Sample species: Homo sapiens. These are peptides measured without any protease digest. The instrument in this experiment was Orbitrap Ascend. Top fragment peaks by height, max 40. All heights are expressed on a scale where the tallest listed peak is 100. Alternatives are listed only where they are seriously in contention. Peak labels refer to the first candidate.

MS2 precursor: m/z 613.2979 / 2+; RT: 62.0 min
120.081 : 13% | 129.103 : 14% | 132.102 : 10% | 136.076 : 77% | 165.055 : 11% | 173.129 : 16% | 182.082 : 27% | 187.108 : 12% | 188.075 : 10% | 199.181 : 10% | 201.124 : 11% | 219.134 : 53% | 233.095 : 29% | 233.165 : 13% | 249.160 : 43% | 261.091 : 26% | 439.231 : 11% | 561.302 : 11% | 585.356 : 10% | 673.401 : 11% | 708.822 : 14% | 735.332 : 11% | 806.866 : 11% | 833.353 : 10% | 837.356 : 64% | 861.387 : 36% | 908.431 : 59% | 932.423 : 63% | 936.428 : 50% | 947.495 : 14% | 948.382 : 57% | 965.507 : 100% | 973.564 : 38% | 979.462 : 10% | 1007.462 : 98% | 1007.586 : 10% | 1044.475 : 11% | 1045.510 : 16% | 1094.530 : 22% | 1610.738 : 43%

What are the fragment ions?
132.102 y1 | 219.134 y2 | 673.401 y6 | 965.507 y8 | 261.091 b2 | 837.356 b6 | 936.428 b7 | 1007.462 b8 | 201.124 y2-H2O | 947.495 y8-H2O | 233.095 a2 | 908.431 a7 | 979.462 a8 | 136.076 Imm-Y

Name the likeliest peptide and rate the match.
MEYERQVASL - very high

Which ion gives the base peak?
Assignment for m/z 965.507: y8, i.e. the last 8 residues (YERQVASL), charge 1+.

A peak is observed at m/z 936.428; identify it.
m/z 936.428 = b7; the first 7 residues (MEYERQV), charge 1+.